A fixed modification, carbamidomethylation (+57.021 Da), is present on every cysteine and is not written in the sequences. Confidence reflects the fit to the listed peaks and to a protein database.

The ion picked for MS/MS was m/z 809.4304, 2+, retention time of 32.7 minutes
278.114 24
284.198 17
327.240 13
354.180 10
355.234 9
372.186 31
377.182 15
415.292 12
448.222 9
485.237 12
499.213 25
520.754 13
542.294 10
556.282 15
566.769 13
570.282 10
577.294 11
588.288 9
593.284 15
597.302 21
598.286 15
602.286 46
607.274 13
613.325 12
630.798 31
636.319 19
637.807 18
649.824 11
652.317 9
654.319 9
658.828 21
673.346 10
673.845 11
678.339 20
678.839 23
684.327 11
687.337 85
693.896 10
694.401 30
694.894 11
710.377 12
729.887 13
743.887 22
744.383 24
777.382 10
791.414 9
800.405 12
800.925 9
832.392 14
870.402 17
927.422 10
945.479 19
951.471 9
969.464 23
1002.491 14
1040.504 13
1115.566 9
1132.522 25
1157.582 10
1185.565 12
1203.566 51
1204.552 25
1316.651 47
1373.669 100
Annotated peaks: 415.292 y(4), 372.186 b(4), 597.302 b(7) +PGA, 684.327 b(8) +S, 870.402 b(10) +AD, 969.464 b(11) +V, 485.237 b(11) 2+, 1132.522 b(12) +Y, 566.769 b(12) 2+, 1203.566 b(13) +A, 602.286 b(13) 2+, 1316.651 b(14) +L, 658.828 b(14) 2+, 1373.669 b(15) +G, 687.337 b(15) 2+, 743.887 b(16) 2+ +I, 284.198 y(3)-H2O, 354.180 b(4)-H2O, 1185.565 b(13)-H2O, 593.284 b(13)-H2O 2+, 649.824 b(14)-H2O 2+, 678.339 b(15)-H2O 2+, 800.925 p-NH3 2+, 355.234 internal ALGI, 499.213 internal PGASAD, 678.839 b(15)-H2O 2+ isotope, 744.383 b(16) 2+ isotope
Assignment: GGKEPGASADVYALGIL
Confidence in the match: 99%
Elemental formula: C72H116N18O24
Calculated mass: 1616.8410 Da
Taxon: Myxococcus xanthus
Peptide ends: one end was not made by the enzyme
Order taken from the database: G1-E4, P5-A7, A9-D10

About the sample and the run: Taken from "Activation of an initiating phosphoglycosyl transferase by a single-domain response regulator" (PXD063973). This one is from Myxococcus xanthus DK 1622. Conditions of this sample: strain: DK1622 background; material: cells. Cleaved with trypsin. Fragmentation was carried out by HCD, with Orbitrap Exploris 480 as the instrument.